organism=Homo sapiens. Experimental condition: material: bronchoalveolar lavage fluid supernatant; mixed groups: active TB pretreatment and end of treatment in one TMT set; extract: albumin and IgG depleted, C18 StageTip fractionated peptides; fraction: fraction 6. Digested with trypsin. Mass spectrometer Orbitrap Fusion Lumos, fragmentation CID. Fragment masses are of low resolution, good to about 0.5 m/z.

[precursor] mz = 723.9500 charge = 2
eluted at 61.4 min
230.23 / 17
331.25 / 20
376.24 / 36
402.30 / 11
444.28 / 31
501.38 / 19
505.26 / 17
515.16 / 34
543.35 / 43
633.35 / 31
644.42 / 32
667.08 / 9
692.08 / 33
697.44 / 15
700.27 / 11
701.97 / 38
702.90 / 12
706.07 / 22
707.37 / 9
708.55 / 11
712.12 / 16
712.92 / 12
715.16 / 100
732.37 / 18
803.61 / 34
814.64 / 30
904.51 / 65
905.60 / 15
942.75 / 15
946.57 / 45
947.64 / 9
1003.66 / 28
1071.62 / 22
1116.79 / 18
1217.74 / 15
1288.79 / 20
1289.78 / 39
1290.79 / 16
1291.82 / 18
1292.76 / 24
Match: (tmt)-TLVTAVQEK(tmt)
ID confidence: high, 99%
Modifications: a TMT 6/10/11-plex tag on the N-terminus and a TMT 6/10/11-plex tag on K9
Chemical formula: C59[13C]8H117N13[15N]2O19
Bonds covered: 8 of 8
Protein match: RWD domain-containing protein 1 (RWDD1, Q9H446)
Species: Homo sapiens
Cleavage: one end was not made by the enzyme
Residues whose order the peaks leave open: none
What each peak is:
331.25 → b1
376.24 → y1
402.30 → y5^2+
444.28 → b2
505.26 → y2
543.35 → b3
633.35 → y3
644.42 → b4
697.44 → b5-18
715.16 → prec-18^2+
732.37 → y4
803.61 → y5
814.64 → b6
904.51 → y6
905.60 → y6 isotope
1003.66 → y7
1071.62 → b8
1116.79 → y8